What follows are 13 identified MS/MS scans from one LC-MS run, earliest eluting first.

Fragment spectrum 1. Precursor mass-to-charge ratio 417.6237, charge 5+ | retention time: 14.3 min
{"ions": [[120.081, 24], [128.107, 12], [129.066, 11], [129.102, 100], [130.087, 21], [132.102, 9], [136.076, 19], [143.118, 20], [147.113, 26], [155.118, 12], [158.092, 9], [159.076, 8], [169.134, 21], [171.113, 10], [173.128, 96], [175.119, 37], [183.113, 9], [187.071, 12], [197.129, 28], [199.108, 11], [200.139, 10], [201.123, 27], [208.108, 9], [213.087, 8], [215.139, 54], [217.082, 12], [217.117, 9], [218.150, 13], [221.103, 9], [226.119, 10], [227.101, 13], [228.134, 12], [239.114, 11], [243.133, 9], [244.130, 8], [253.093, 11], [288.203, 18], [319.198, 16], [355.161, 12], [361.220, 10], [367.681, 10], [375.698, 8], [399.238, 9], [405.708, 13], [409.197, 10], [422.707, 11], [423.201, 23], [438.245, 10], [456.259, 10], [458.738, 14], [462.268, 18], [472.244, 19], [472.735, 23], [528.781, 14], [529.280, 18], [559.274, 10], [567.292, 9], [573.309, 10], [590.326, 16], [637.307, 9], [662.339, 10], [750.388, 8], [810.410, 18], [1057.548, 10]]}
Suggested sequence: TVQPVHDREVLPEQHTAK
Confidence in the match: 0.90
Modifications: none; Calculated mass: 2083.0811 Da; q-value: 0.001; Neutral mass: 2083.082 Da
Marked peaks:
ion	m/z
y1-H2O+	129.102
y1-NH3+	130.087
y1+	147.113
a2+	173.128
b2-H2O+	183.113
y2-H2O+	200.139
b2+	201.123
y2+	218.150
y3+	319.198
int PEQ	355.161
y7++	405.708
int HDR	409.197
y4-H2O+	438.245
y4+	456.259
b8-NH3++	458.738
y5-NH3+	567.292
y7+	810.410

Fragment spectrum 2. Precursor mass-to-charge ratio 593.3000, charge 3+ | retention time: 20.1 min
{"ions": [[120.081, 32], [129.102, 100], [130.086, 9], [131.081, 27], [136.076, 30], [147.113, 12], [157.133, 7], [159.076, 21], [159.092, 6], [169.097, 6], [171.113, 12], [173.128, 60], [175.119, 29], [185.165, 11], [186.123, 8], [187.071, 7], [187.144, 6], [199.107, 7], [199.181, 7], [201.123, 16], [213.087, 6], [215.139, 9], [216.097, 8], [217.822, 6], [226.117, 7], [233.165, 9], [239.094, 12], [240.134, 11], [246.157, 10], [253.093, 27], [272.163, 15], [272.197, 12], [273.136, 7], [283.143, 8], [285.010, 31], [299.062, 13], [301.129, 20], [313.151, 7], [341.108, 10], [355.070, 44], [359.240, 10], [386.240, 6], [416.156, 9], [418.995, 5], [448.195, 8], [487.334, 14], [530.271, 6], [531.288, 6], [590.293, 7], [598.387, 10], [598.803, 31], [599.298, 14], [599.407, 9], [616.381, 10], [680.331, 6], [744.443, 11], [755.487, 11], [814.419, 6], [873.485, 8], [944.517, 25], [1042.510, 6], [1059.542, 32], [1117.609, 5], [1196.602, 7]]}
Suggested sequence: SAIFYHDAEQEKIAR
Confidence in the match: 0.99
Modifications: none; Calculated mass: 1776.8795 Da; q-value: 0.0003; Neutral mass: 1776.878 Da
Marked peaks:
ion	m/z
imm(F)	120.081
a2+	131.081
imm(Y)	136.076
b2+	159.076
y1+	175.119
y2+	246.157
b3+	272.163
y3+	359.240
int YHD	416.156
int FYH	448.195
y4+	487.334
y9++	530.271
y10-NH3++	590.293
y10++	598.803
y5+	616.381
y11++	680.331
y6+	744.443
y7+	873.485
y8+	944.517
y9-NH3+	1042.510
y9+	1059.542
y10+	1196.602

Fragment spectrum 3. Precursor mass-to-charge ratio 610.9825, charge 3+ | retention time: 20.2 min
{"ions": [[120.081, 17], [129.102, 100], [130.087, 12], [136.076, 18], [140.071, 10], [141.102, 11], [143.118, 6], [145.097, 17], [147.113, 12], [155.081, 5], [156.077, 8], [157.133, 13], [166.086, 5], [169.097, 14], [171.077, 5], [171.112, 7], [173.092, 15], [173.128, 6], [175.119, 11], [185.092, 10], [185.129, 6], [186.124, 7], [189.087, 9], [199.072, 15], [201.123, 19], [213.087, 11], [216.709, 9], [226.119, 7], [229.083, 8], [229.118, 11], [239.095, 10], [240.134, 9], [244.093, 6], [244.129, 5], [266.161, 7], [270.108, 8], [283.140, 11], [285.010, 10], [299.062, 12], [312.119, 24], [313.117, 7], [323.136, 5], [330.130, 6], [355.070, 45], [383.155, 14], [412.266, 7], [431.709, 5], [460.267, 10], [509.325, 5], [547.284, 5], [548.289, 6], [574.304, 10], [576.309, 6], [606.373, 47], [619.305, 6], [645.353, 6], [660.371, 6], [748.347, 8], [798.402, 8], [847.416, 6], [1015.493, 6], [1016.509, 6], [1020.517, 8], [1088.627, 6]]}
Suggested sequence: (+42.01)-ADTAVENPANTVPPHKK
Confidence in the match: 0.90
Modifications: acetylation on the N-terminus; Calculated mass: 1829.9272 Da; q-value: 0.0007; Neutral mass: 1829.926 Da
Marked peaks:
ion	m/z
y1-H2O+	129.102
y1-NH3+	130.087
y1+	147.113
b2+	229.083
b3-H2O+	312.119
b3+	330.130
b4-H2O+	383.155
y3+	412.266
y4+	509.325
y5+	606.373
y10+	1088.627

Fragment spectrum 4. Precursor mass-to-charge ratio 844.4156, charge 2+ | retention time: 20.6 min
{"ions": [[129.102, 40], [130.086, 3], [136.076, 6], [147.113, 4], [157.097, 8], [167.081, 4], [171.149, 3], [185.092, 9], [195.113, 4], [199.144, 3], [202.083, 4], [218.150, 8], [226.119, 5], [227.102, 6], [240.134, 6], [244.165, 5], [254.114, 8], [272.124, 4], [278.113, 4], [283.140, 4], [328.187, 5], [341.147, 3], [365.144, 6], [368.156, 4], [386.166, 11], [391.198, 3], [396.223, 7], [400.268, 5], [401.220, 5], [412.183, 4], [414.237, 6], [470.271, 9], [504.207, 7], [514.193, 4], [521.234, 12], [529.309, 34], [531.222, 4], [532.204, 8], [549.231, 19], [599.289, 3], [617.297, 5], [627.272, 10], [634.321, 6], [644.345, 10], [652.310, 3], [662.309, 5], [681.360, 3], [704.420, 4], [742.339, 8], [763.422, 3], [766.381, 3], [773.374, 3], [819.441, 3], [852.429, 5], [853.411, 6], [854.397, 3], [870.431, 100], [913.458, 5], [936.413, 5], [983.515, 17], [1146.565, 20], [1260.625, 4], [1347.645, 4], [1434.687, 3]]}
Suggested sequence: GVPSSNYIPEDERPK
Confidence in the match: 0.99
Modifications: none; Calculated mass: 1686.8213 Da; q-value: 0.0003; Neutral mass: 1686.817 Da
Marked peaks:
ion	m/z
a2+	129.102
y1-NH3+	130.086
imm(Y)	136.076
y1+	147.113
b2+	157.097
int PS-H2O	167.081
int PS	185.092
int SN	202.083
int PE	227.102
y2+	244.165
int PSS-H2O	254.114
int PSS	272.124
int NY	278.113
int SNY	365.144
int PSSN	386.166
int NYI	391.198
y3+	400.268
y4+	529.309
int PSSNY	549.231
int PEDER	627.272
y5+	644.345
y13++	766.381
y6+	773.374
y7-H2O+	852.429
y7-NH3+	853.411
y7+	870.431
y8+	983.515
y9+	1146.565
y10+	1260.625
y11+	1347.645
y12+	1434.687

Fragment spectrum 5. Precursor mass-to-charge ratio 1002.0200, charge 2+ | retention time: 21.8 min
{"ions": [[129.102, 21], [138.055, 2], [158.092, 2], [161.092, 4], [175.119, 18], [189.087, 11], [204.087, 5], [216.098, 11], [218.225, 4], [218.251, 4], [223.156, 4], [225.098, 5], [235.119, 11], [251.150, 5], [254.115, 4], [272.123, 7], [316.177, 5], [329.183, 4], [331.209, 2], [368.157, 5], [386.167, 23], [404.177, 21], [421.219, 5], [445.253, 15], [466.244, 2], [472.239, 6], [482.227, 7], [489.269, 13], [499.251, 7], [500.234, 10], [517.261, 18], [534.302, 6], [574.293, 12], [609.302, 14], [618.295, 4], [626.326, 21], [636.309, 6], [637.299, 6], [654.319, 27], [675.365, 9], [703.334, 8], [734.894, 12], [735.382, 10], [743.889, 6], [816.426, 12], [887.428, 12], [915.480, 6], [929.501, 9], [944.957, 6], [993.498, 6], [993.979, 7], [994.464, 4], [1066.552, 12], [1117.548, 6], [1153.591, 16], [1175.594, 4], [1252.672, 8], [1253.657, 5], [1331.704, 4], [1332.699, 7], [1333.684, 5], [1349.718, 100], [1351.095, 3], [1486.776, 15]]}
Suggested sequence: STTNIHPVSHIIEENGVR
Confidence in the match: 0.99
Modifications: none; Calculated mass: 2002.0232 Da; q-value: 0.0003; Neutral mass: 2002.025 Da
Marked peaks:
ion	m/z
y1-NH3+	158.092
a2+	161.092
y1+	175.119
b2+	189.087
int TN	216.098
int IH-CO	223.156
int SH	225.098
int HP	235.119
int IH	251.150
b3-H2O+	272.123
int TNI	329.183
y3+	331.209
b4-H2O+	386.167
b4+	404.177
int HPVS	421.219
y4+	445.253
a5+	489.269
b5-H2O+	499.251
b5-NH3+	500.234
b5+	517.261
int PVSHI	534.302
y5+	574.293
a6+	626.326
b6-H2O+	636.309
b6-NH3+	637.299
b6+	654.319
y12++	675.365
y6+	703.334
y13-H2O++	734.894
y13-NH3++	735.382
y13++	743.889
y7+	816.426
y8+	929.501
p-NH3++	993.498
y9+	1066.552
y10+	1153.591
y11+	1252.672
y12-H2O+	1331.704
y12-NH3+	1332.699
y12+	1349.718
y13+	1486.776

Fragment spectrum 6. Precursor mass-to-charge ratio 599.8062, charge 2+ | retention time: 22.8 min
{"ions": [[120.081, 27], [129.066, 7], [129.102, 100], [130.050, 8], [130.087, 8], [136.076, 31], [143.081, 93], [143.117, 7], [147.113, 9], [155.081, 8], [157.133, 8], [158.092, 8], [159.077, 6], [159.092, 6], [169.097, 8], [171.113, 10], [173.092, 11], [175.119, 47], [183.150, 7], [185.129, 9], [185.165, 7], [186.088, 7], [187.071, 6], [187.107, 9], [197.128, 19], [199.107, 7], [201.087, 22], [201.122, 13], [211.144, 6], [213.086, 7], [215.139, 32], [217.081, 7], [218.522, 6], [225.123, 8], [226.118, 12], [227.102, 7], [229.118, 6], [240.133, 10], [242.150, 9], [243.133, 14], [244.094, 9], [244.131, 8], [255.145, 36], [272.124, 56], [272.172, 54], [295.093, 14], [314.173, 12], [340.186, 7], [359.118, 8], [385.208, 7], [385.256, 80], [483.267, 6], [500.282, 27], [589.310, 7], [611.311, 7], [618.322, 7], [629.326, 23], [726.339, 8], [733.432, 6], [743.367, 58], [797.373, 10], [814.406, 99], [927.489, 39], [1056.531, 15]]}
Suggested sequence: AAELANEDLPR
Confidence in the match: 0.99
Modifications: none; Calculated mass: 1197.5990 Da; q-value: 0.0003; Neutral mass: 1197.598 Da
Marked peaks:
ion	m/z
b2+	143.081
int LA-CO	157.133
y1-NH3+	158.092
int AE-CO	173.092
y1+	175.119
int LP-CO	183.150
int LA	185.129
int AN	186.088
int AE	201.087
int DL-CO	201.122
int LP	211.144
int EL-CO	215.139
int EL-H2O	225.123
int DL	229.118
int EL	243.133
int NE	244.094
a3+	244.131
y2-NH3+	255.145
b3+	272.124
y2+	272.172
int AEL	314.173
int NED	359.118
b4+	385.208
y3+	385.256
y4+	500.282
y5-H2O+	611.311
y5+	629.326
y6-NH3+	726.339
y6+	743.367
y7-NH3+	797.373
y7+	814.406
y8+	927.489
y9+	1056.531

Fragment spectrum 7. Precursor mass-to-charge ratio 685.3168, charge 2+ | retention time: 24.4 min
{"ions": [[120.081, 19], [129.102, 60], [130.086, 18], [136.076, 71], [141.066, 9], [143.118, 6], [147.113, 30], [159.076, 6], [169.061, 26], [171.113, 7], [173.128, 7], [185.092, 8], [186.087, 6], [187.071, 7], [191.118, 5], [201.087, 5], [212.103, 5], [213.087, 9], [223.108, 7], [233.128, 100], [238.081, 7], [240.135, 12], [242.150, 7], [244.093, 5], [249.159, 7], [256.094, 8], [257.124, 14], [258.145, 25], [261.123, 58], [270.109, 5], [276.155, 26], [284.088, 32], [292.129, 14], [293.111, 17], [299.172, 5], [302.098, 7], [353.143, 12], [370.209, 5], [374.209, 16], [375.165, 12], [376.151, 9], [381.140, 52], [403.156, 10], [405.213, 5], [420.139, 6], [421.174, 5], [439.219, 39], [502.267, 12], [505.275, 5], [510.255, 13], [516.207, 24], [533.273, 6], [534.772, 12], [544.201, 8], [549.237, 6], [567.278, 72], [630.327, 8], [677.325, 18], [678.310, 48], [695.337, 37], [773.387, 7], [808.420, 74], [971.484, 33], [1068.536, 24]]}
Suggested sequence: EGDPYLQGAYEK
Confidence in the match: 0.99
Modifications: none; Calculated mass: 1368.6198 Da; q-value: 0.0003; Neutral mass: 1368.619 Da
Marked peaks:
ion	m/z
y1-H2O+	129.102
y1-NH3+	130.086
imm(Y)	136.076
y1+	147.113
a2+	159.076
b2-H2O+	169.061
int DP-CO	185.092
int QG	186.087
b2+	187.071
int DP	213.087
int PY-CO	233.128
int LQ	242.150
int QGA	257.124
y2-H2O+	258.145
int PY	261.123
int GDP	270.109
y2+	276.155
b3-H2O+	284.088
int GAY	292.129
int YE	293.111
int LQG	299.172
b3+	302.098
int LQGA	370.209
int PYL	374.209
int DPY	376.151
b4-H2O+	381.140
int YLQ	405.213
int GAYE	421.174
y3+	439.219
int PYLQ	502.267
y4+	510.255
y9++	534.772
b5-H2O+	544.201
y5+	567.278
int PYLQGA	630.327
y6-H2O+	677.325
y6-NH3+	678.310
y6+	695.337
y7+	808.420
y8+	971.484
y9+	1068.536

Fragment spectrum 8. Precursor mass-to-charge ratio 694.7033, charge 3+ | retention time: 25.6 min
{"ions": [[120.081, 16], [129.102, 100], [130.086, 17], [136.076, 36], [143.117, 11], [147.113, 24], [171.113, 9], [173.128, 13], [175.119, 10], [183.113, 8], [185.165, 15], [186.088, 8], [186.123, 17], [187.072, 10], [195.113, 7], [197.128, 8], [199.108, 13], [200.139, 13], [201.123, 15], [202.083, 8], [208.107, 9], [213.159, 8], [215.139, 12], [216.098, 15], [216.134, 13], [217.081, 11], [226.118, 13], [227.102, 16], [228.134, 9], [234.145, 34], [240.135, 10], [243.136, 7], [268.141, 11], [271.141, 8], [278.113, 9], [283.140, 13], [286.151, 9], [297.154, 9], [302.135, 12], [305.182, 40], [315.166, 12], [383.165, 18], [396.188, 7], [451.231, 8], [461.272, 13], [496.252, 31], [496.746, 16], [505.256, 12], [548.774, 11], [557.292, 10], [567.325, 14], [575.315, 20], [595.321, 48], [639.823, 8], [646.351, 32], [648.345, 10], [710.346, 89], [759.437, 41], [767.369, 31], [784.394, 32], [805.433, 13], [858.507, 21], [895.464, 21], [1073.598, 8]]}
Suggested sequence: (-17.03)-QRDIVDGKNSQVLANGVASK
Confidence in the match: 0.99
Modifications: cyclisation to pyroglutamate on the N-terminus; Calculated mass: 2081.0865 Da; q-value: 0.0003; Neutral mass: 2081.088 Da
Marked peaks:
ion	m/z
y1-H2O+	129.102
y1-NH3+	130.086
int VA-CO	143.117
y1+	147.113
int VA	171.113
int IV-CO	185.165
int AN	186.088
int GK	186.123
int QV-CO	200.139
int NS	202.083
int IV	213.159
int SQ	216.098
y2-H2O+	216.134
int QV	228.134
y2+	234.145
b2+	268.141
int NGV	271.141
y3+	305.182
y7-NH3++	315.166
b3+	383.165
y5+	461.272
b4+	496.252
b9-NH3++	496.746
b9++	505.256
b10++	548.774
a5+	567.325
y6+	575.315
b5+	595.321
y7+	646.351
b6+	710.346
y8+	759.437
b7+	767.369
y9+	858.507
b8+	895.464
y11+	1073.598

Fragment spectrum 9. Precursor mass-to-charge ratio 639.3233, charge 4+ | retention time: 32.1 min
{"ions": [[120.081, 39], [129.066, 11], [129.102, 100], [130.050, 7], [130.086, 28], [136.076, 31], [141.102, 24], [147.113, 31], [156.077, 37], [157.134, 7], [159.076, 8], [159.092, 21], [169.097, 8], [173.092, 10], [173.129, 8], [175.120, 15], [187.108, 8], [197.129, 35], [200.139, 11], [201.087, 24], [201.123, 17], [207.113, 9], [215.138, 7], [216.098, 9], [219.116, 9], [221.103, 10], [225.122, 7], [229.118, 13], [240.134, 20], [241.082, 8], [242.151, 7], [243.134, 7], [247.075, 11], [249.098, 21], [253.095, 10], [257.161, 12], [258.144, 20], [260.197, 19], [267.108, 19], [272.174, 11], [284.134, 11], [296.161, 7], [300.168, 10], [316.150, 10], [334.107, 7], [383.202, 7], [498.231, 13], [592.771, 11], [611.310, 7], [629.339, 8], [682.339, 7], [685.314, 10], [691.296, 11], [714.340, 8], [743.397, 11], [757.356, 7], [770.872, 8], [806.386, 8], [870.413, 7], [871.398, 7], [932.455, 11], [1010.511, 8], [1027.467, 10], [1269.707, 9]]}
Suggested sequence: (-17.03)-QLAEEHLQHDLNQQDRDILQK
Confidence in the match: 0.90
Modifications: cyclisation to pyroglutamate on the N-terminus; Calculated mass: 2553.2572 Da; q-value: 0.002; Neutral mass: 2553.264 Da
Marked peaks:
ion	m/z
y1-H2O+	129.102
y1-NH3+	130.086
y1+	147.113
a2+	197.129
b2-H2O+	207.113
b2+	225.122
y2-H2O+	257.161
y2-NH3+	258.144
b3+	296.161
y5-NH3++	300.168
b10++	592.771
y10++	629.339
b17+++	685.314
b6+	691.296
y12++	743.397
b8+	932.455
b17++	1027.467

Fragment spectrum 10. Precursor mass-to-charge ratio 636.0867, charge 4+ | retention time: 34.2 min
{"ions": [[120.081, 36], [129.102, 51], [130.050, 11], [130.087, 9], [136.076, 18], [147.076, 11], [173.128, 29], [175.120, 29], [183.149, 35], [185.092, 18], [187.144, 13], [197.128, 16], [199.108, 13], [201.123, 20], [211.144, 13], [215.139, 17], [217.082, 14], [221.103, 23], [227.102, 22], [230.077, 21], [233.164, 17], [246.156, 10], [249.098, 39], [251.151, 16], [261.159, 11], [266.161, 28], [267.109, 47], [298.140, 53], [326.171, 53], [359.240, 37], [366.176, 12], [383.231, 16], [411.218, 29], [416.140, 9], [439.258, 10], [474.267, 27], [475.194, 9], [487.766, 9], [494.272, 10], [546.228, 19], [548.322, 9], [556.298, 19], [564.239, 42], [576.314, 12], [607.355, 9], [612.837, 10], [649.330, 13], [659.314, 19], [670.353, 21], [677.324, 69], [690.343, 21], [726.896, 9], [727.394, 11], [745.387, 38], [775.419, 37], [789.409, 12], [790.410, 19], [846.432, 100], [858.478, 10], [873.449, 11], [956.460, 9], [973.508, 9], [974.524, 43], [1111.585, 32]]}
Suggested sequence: EHPEAIITTPIDIHKGVTDDIAR
Confidence in the match: 0.99
Modifications: none; Calculated mass: 2540.3235 Da; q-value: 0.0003; Neutral mass: 2540.318 Da
Marked peaks:
ion	m/z
int VT-CO	173.128
y1+	175.120
int PI-CO	183.149
int IT-CO	187.144
int IT-H2O	197.128
int TP	199.108
int VT	201.123
int PI	211.144
int IT	215.139
int TD	217.082
int PE	227.102
y2+	246.156
b2-H2O+	249.098
int IH	251.151
int HK	266.161
b2+	267.109
int PEA	298.140
int PID	326.171
y3+	359.240
int DIH	366.176
int PIDI	439.258
y4+	474.267
b4-H2O+	475.194
y9++	487.766
int DIHK	494.272
b5-H2O+	546.228
y10++	556.298
b5+	564.239
int PIDIH	576.314
y11++	612.837
a6+	649.330
b6-H2O+	659.314
y12++	670.353
b6+	677.324
y6+	690.343
y13++	726.896
y13++ iso1	727.394
y14++	775.419
y7+	789.409
b7+	790.410
y8+	846.432
b8-H2O+	873.449
y9+	974.524
y10+	1111.585

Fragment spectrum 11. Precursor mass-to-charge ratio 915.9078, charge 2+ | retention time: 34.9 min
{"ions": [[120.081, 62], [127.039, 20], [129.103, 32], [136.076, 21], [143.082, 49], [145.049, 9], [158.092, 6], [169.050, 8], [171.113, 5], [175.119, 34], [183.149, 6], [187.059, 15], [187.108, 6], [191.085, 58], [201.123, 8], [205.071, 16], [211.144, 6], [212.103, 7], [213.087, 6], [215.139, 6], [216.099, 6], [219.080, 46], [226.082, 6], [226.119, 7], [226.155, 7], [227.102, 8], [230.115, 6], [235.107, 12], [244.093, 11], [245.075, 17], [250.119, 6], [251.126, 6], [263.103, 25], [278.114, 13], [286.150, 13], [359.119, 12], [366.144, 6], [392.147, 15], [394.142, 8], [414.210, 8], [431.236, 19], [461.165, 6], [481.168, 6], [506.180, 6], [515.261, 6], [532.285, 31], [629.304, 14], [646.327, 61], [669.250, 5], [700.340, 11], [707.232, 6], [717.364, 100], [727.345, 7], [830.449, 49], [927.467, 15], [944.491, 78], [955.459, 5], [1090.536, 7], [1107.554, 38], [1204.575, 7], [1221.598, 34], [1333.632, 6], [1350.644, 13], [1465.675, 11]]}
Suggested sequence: SMFDENYNLANTQQR
Confidence in the match: 0.99
Modifications: none; Calculated mass: 1829.8003 Da; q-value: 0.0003; Neutral mass: 1829.801 Da
Marked peaks:
ion	m/z
imm(F)	120.081
imm(Y)	136.076
y1-NH3+	158.092
y1+	175.119
a2+	191.085
int TQ-H2O	212.103
int NT	216.099
b2+	219.080
int EN-H2O	226.082
int TQ	230.115
int FD-CO	235.107
int EN	244.093
int DE	245.075
int NY-CO	250.119
int FD	263.103
int NY	278.114
y2-NH3+	286.150
int DEN	359.119
b3+	366.144
int FDE	392.147
int MFD	394.142
y3-NH3+	414.210
y3+	431.236
y4-NH3+	515.261
y4+	532.285
y5-NH3+	629.304
y5+	646.327
y6-NH3+	700.340
b6-NH3+	707.232
y6+	717.364
y7+	830.449
y8-NH3+	927.467
y8+	944.491
y9-NH3+	1090.536
y9+	1107.554
y10-NH3+	1204.575
y10+	1221.598
y11+	1350.644
y12+	1465.675

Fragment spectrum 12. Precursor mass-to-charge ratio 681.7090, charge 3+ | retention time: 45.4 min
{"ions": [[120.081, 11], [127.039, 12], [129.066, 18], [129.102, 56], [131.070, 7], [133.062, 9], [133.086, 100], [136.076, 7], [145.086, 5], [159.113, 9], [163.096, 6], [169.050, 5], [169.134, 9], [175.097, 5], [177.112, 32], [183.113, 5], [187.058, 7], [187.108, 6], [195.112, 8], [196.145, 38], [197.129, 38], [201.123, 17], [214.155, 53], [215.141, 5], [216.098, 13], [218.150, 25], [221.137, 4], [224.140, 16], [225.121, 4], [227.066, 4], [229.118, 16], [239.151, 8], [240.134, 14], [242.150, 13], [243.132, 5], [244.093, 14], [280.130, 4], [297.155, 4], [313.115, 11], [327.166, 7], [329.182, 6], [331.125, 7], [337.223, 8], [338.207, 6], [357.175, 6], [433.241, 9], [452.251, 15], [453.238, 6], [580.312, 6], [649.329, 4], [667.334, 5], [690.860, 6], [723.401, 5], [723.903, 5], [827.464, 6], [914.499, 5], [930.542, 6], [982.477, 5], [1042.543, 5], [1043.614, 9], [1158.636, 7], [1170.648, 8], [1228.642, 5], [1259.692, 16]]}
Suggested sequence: QILDQSVTDIERIVSQKA
Confidence in the match: 0.90
Modifications: none; Calculated mass: 2042.1008 Da; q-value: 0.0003; Neutral mass: 2042.105 Da
Marked peaks:
ion	m/z
y2-NH3+	201.123
a2+	214.155
y2+	218.150
b2-H2O+	224.140
b2-NH3+	225.121
b2+	242.150
int DQS-H2O	313.115
y3-NH3+	329.182
int DQS	331.125
b3-H2O+	337.223
b3-NH3+	338.207
int LDQ	357.175
y4+	433.241
b4-H2O+	452.251
b4-NH3+	453.238
b5-H2O+	580.312
b6-H2O+	667.334
b12-H2O++	690.860
y13++	723.401
y13++ iso1	723.903
y8+	930.542
b9-H2O+	982.477
y9+	1043.614
y10+	1158.636
y11+	1259.692

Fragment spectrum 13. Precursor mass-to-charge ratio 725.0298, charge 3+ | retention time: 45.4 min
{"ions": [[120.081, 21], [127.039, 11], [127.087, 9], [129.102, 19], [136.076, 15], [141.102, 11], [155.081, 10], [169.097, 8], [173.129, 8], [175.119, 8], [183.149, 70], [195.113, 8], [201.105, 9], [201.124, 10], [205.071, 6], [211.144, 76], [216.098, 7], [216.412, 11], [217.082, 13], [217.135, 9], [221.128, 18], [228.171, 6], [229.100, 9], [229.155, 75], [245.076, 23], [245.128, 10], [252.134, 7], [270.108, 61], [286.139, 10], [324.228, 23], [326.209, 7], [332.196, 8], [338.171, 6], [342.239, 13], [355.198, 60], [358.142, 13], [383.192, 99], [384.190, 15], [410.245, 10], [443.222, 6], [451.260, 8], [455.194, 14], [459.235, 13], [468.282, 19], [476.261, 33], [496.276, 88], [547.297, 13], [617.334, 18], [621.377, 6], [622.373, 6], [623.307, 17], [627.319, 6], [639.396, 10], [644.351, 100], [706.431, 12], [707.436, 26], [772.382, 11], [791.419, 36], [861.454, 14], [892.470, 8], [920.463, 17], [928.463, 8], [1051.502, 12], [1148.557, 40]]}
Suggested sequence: DAKQTIDVGPPMEFPAPFGR
Confidence in the match: 0.99
Modifications: none; Calculated mass: 2172.0674 Da; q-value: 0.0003; Neutral mass: 2172.068 Da
Marked peaks:
ion	m/z
imm(F)	120.081
y1+	175.119
int GPP	252.134
int PME	358.142
b4+	443.222
int PPME	455.194
y4-NH3+	459.235
y4+	476.261
y5+	547.297
y11++	623.307
b12++	627.319
y6+	644.351
b7+	772.382
y7+	791.419
y8+	920.463
b9+	928.463
y9+	1051.502
y10+	1148.557

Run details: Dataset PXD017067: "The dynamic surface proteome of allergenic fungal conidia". The study profiles surface-exposed and secreted proteins of allergenic fungal conidia by trypsin shaving, comparing the Aspergillus fumigatus surface proteome across growth temperatures and germination stages, and extends the comparison to Alternaria alternata, Penicillium rubens and Cladosporium herbarum. Sample details: organism: Alternaria alternata; material: resting conidia. Proteolytic enzyme: trypsin. Acquired on Q Exactive.